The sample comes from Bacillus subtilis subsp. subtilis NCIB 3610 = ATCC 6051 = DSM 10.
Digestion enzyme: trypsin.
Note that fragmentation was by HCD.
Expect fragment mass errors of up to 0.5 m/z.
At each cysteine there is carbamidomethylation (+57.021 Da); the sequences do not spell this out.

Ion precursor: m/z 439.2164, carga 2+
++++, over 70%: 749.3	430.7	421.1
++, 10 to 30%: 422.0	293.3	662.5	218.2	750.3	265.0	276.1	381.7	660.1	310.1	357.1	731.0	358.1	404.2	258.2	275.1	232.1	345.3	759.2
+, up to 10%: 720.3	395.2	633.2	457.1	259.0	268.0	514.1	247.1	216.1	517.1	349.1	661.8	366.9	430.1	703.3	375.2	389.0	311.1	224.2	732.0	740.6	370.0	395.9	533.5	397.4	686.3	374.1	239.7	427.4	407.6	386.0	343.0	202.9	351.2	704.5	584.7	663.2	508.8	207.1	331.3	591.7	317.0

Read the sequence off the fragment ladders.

The precursor ion (m/z 439.2164, charge 2+) has a neutral mass of 876.418 Da.

From the C-terminus, the y series, with water plus one proton (19.018) as its origin:
y2 218.2: +199.2 = a gap, perhaps A + K/Q
y3 275.1: +56.9 = G
y4 404.2: +129.1 = E
y6 662.5: +258.3 = a gap consistent with E + E
y7 749.3: +86.8 = S
What remains between the final y ion and the whole peptide (MH+)? 128.1 = K/Q

b series, read from the N-terminus, starting from a proton (1.007):
b2 216.1: +215.1 = a gap, perhaps K/Q + S, or N + T
b3 345.3: +129.2 = E
b 660.1: +314.8 = a gap, perhaps E + W
Gap between the last b ion and the whole peptide (MH+, less water): 199.3 = a gap, perhaps A + K/Q

b 345.3 plus y 404.2 differs from the neutral mass plus two protons by 128.9 = E

These singly charged ions give only part of the sequence: (K/Q)SEEEG{199.2}.

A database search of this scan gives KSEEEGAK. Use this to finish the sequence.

AK weighs 199.132, for the gap of 199.2.
The whole peptide comes to 876.419 Da, against 876.418 measured.

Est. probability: 0.99
Labelled peaks: y7 = 749.3; y6 = 662.5; y2 = 218.2; y7 M+1 = 750.3; b6 = 660.1; y4 = 404.2; y3-NH3 or y5-H2O^2 = 258.2; y3 = 275.1; b3 = 345.3; b4-NH3 = 457.1; b2 = 216.1